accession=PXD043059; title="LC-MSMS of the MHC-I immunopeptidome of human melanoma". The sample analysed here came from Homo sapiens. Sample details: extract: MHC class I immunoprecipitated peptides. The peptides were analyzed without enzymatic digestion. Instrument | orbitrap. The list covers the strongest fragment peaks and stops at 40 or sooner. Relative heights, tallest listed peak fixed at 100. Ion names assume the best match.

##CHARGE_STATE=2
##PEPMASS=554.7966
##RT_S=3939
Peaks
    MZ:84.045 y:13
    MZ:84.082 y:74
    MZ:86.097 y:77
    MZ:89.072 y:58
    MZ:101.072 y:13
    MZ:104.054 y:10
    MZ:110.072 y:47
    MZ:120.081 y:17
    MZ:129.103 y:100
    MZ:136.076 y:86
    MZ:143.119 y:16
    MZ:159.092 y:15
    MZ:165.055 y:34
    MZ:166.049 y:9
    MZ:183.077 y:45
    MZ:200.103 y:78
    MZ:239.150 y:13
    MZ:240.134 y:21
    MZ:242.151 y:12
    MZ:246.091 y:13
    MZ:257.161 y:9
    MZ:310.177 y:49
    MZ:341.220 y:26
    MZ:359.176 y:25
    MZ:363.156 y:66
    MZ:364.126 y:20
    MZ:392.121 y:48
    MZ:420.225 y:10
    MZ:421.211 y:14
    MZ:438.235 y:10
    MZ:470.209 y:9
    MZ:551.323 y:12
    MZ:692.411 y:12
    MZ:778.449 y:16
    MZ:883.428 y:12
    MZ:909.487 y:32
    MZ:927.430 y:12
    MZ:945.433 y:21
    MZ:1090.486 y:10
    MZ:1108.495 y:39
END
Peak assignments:
310.177  y2+ +KY
438.235  y3+ +Q
551.323  y4+ +L
778.449  y6+ +NL
909.487  y7+ +M
200.103  b2+ +AQ
420.225  y3-H2O+
421.211  y3-NH3+
183.077  b2-NH3+
341.220  NLL internal
359.176  MNL internal
84.045  imm. Q-NH3
84.082  imm. K-NH3
86.097  imm. L/I
101.072  imm. Q
104.054  imm. M
136.076  imm. Y
Potential peptides:
#1 AQMNLLQKY (prob. 99%)
Modifications: none | Chemical formula: C49H81N13O14S | Taxon: Homo sapiens | Observed mass: 1107.579 Da